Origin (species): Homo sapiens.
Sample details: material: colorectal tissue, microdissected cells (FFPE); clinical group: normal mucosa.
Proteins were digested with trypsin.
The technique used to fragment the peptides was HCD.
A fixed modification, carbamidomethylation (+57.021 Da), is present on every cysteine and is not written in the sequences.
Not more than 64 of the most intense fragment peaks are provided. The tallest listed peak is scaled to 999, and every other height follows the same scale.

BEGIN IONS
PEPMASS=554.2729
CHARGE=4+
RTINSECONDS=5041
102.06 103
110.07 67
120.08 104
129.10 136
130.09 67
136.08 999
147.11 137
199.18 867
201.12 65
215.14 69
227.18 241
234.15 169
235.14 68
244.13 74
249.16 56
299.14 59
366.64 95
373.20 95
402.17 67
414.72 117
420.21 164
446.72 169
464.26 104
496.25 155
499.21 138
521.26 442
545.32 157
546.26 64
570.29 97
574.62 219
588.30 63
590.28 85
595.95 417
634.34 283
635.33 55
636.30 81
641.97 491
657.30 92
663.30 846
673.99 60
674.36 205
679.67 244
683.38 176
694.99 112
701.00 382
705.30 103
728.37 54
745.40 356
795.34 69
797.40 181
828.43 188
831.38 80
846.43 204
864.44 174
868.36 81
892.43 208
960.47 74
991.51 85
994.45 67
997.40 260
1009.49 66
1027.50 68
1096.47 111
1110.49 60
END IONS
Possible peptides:
  ILSDMRSQYEVM(ox)AEQNRK (very high)
Molecular formula: C91H152N28O32S2
Theoretical neutral mass: 2213.0569 Da
Precursor error: +2.5 ppm
Matched intensity: 54%
Protein match: Keratin, type I cytoskeletal 19 (KRT19, P08727)
Protein positions: 248-265
Protein's organism: Homo sapiens
Assigned peaks:
102.06  imm E
129.10  y1-H2O
130.09  y1-NH3
136.08  imm Y
147.11  y1
199.18  a2
201.12  int LS
227.18  b2
373.20  y6²⁺
414.72  y7-CH4SO²⁺
446.72  y7²⁺
464.26  y8-CH4SO²⁺
496.25  y8²⁺
545.32  y4
595.95  y14³⁺
663.30  y16³⁺
674.36  y5
701.00  y17³⁺
728.37  y6-NH3
745.40  y6
828.43  y7-CH4SO
892.43  y7
991.51  y8
994.45  y16²⁺